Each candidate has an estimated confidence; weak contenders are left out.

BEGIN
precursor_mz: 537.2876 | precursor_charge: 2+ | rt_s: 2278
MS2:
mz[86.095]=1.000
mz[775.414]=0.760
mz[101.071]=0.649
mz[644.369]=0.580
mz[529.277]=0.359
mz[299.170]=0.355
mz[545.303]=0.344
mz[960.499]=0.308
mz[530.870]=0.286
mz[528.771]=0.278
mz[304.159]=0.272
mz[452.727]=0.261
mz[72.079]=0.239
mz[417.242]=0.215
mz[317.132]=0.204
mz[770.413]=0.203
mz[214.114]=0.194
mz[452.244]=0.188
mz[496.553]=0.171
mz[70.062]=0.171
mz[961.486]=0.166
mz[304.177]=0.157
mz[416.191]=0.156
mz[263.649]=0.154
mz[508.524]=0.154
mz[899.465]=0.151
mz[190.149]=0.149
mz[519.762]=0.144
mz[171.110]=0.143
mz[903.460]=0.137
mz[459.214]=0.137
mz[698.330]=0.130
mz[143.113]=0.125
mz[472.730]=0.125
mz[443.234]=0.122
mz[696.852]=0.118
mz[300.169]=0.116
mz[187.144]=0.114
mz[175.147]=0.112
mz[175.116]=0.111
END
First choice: IGQMVQIER
Probability correct: 90%
Cleavages seen: 8 of 8
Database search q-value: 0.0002
Source protein: beta-glucosidase (L484_009351, W9RE06)
Position in protein: 73-81
Precursor neutral mass: 1072.561 Da
Residues the ladder does not order: none
Peak annotations: {"immonium L/I": 86.095, "y6": 775.414, "immonium Q": 101.071, "y5": 644.369, "b5": 529.277, "b3": 299.170, "y4": 545.303, "y8": 960.499, "precursor-NH3++": 528.771, "y2": 304.159, "immonium V": 72.079, "y3": 417.242, "b7": 770.413, "y7++": 452.244, "int(GQMV)": 416.191, "b8": 899.465, "b2": 171.110, "y7": 903.460, "y7-H2O++": 443.234, "y1": 175.116}

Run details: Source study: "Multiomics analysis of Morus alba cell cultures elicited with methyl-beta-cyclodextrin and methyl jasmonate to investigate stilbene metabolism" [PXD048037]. Species: Morus alba. Sample conditions: material: suspension culture cells; extract: total protein, phenol extraction, tryptic digest. Proteolysis was carried out with trypsin. Spectra were recorded on 6550 iFunnel Q-TOF LC/MS using CID fragmentation.